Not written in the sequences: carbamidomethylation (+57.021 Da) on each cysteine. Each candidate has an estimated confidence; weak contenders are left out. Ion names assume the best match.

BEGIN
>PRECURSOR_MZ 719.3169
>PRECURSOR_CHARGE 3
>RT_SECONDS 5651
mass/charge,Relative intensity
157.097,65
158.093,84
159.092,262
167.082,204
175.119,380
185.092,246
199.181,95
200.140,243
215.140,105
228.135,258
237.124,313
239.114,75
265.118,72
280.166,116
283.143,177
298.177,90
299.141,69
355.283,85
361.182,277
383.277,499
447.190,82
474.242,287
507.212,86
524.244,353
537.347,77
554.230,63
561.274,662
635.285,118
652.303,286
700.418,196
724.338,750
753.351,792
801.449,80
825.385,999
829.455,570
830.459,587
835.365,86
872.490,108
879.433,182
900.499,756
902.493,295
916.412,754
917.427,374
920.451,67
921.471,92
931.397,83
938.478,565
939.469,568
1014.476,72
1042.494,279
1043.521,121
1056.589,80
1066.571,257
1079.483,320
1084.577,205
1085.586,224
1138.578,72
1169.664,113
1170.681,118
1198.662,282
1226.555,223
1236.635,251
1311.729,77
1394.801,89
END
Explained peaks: {"y6": 753.351, "y7": 916.412, "y1": 175.119, "y4": 524.244, "y8": 1079.483, "y5": 652.303, "y3": 361.182, "immonium W": 159.092, "y9": 1226.555, "y5-NH3": 635.285, "y4-NH3": 507.212, "y1-NH3": 158.093, "b5-H2O": 554.230}
Match: WANAEQTEFYYTQYGER
ID confidence: 0.99
Monoisotopic mass: 2154.9283 Da
Mass error: +0.3 ppm
Matched intensity: 24%
Backbone bonds with an ion: 8 of 16
Source protein: Tol-Pal system protein TolB (tolB, O25751)
Measured neutral mass: 2154.929 Da
Stretches of unproven order: W1-E8, G15-E16

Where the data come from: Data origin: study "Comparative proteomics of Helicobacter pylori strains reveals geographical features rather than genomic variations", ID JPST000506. Experimental condition: organism: Helicobacter pylori. The protease used was trypsin.